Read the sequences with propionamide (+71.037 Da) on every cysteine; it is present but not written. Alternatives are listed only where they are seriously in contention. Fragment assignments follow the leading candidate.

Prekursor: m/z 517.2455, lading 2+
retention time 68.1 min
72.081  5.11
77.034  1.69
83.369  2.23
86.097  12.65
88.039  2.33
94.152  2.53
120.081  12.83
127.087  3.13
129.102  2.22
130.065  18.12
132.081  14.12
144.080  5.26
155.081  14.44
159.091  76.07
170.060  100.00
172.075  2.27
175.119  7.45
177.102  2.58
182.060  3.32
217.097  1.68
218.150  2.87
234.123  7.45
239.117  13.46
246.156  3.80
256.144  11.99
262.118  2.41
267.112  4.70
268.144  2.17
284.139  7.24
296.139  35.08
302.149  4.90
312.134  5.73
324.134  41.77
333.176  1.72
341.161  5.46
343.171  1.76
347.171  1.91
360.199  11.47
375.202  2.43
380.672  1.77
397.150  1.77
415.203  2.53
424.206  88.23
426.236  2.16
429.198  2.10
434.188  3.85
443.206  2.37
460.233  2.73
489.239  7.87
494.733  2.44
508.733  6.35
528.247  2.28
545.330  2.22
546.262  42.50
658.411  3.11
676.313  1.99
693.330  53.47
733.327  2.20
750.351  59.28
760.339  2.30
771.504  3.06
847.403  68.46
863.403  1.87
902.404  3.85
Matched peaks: 424.206 is y8++, 159.091 is immonium W, 847.403 is y8, 750.351 is y7, 693.330 is y6, 546.262 is y5, 155.081 is internal PG, 120.081 is immonium F, 256.144 is a2, 360.199 is y3, 489.239 is y4, 175.119 is y1, 284.139 is b2, 508.733 is precursor-NH3++, 341.161 is b3, 302.149 is internal PGF, 246.156 is y2, 127.087 is internal PG-CO, 415.203 is y8-H2O++, 262.118 is internal GFG, 528.247 is y5-H2O, 733.327 is y7-NH3, 347.171 is y6++, 343.171 is y3-NH3
Best hit: WPGFGENAR (99%)
Mods: none
Molecular formula: C47H64N14O13
Theoretical neutral mass: 1032.4777 Da
Mass error: -1.2 ppm
Matched intensity: 60%
Bond coverage: 8 of 8
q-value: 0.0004
Protein match: Phosphoenolpyruvate carboxykinase [GTP], mitochondrial (PCK2, F1MDS3)
Peptide ends: one end was not made by the enzyme
Order not shown by the fragments: none

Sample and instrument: The biological source of the sample is Bos taurus. The sample: strain: German Holstein; material: kidney cortex and medulla; medium: total mixed ration, 15% crude protein. Proteins were subjected to digestion with trypsin. Mass spectrometer: Q Exactive HF.